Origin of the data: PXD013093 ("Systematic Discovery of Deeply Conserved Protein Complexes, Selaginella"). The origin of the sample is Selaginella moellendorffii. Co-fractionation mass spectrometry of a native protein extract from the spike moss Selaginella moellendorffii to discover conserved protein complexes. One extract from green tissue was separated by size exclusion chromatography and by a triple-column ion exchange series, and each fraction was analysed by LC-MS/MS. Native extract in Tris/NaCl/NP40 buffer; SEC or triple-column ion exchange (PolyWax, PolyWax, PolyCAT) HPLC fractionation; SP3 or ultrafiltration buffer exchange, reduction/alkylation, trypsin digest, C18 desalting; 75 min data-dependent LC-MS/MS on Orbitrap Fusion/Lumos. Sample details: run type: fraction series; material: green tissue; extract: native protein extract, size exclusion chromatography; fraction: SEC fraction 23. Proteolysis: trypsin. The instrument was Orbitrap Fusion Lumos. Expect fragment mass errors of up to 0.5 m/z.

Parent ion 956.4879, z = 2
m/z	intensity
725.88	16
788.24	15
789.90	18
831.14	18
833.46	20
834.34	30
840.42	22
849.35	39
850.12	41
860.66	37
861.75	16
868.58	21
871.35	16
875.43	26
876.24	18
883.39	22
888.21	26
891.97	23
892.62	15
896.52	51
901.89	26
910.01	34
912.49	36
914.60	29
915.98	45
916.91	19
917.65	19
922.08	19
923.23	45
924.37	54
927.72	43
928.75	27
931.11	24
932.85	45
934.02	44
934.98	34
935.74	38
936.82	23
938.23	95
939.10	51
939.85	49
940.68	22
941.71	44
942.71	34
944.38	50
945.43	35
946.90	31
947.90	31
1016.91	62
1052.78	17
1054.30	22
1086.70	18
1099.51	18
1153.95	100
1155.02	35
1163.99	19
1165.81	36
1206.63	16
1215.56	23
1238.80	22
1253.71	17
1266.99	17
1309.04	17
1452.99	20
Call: VDTESNIHGVITADEIAK, fairly high, 90%
Elemental formula: C81H134N22O31
Explained intensity: 22%
Cleavages seen: 6 of 17
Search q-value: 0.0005
Protein: Uncharacterized protein (SELMODRAFT_143103, D8R0W2)
Position in protein: 71-88
Order not fixed by the main ion series: V1-N6, G9-V10, T12-D14, E15-K18
Assigned peaks: 860.66 is y8; 1016.91 is y10; 1153.95 is y11; 1266.99 is y12; 896.52 is b8; 1052.78 is b10; 1165.81 is b11; 1452.99 is b14; 868.58 is a8; 947.90 is p-H2O++; 861.75 is y8 13C; 1155.02 is y11 13C